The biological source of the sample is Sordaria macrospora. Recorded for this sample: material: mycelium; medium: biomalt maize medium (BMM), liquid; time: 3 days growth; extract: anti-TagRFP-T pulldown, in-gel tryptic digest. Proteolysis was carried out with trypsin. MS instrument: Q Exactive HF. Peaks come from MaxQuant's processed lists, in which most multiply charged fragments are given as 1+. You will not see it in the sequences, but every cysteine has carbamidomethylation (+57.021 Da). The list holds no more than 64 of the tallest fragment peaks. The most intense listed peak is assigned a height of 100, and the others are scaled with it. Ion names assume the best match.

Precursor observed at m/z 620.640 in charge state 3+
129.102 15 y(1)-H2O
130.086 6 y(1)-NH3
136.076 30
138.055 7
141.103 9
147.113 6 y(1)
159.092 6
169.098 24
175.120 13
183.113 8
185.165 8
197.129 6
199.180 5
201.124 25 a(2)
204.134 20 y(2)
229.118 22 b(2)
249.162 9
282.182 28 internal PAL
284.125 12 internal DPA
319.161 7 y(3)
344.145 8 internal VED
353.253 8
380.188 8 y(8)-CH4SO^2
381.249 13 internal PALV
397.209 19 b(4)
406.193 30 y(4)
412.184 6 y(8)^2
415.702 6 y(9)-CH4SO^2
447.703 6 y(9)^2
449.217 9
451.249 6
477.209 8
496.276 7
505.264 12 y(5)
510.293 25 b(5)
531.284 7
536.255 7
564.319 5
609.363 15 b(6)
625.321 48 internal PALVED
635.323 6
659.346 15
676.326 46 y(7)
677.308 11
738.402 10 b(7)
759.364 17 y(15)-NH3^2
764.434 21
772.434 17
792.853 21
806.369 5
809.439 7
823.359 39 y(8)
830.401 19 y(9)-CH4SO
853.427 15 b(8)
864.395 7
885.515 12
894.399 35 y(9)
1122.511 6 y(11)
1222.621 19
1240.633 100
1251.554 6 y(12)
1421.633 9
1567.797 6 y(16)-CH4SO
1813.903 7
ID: IDPALVEDIAM(ox)GNVSDGK, probability 99%
Modifications: oxidation on M11; Chemical formula: C78H130N20O30S; Explained intensity: 55%; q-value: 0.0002; Protein match: 3-ketoacyl-CoA thiolase (SMACR_07268, A0A8S8ZS70); Protein positions: 70-87; Protein's organism: Sordaria macrospora; Neutral mass: 1858.898 Da; Stretches of unproven order: I1-D2, P3-A4, G12-N13